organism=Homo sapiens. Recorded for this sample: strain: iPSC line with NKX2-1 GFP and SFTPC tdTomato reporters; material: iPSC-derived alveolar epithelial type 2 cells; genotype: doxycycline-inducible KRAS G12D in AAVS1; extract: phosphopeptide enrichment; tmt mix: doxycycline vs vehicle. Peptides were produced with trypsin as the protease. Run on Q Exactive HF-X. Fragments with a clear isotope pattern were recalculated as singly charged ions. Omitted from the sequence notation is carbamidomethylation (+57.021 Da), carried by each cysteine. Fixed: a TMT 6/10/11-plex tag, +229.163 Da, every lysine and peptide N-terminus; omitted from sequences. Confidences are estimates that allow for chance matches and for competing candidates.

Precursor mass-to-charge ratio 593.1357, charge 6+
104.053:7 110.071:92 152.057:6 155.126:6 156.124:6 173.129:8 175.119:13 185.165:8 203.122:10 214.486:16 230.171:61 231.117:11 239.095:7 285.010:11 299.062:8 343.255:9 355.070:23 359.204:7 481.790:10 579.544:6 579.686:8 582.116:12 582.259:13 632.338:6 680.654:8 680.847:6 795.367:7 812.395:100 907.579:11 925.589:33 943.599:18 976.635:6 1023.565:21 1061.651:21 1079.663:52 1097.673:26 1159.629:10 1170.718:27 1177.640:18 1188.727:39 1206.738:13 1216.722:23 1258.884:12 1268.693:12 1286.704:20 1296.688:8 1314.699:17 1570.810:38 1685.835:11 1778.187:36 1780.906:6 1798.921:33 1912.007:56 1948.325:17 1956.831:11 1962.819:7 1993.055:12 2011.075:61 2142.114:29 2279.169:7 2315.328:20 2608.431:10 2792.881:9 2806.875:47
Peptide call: IS[Phospho]SKS[Phospho]PGHMVILDQTKGDHCRPSR
Confidence: 0.50
Competing matches: ISS[Phospho]KS[Phospho]PGHMVILDQTKGDHCRPSR (prob. 0.30); IS[Phospho]S[Phospho]KSPGHMVILDQTKGDHCRPSR (prob. 0.20)
Localization is not certain.
Identified fragments (first sequence): Imm-M at 104.05 | Imm-H at 110.07 | y1 at 175.12 | int(MV-28) at 203.12 | intact tag at 230.17 | int(MV) at 231.12 | b1 at 343.26 | y3 at 359.20 | y6-17 at 795.37 | y6 at 812.40 | b5-98 at 1023.57 | b7-98 at 1177.64 | b8-98 at 1314.70 | y11 at 1570.81 | y12 at 1685.84 | y13-18 at 1780.91 | y13 at 1798.92 | y14 at 1912.01 | y15-18 at 1993.06 | y15 at 2011.08 | y16 at 2142.11 | y17 at 2279.17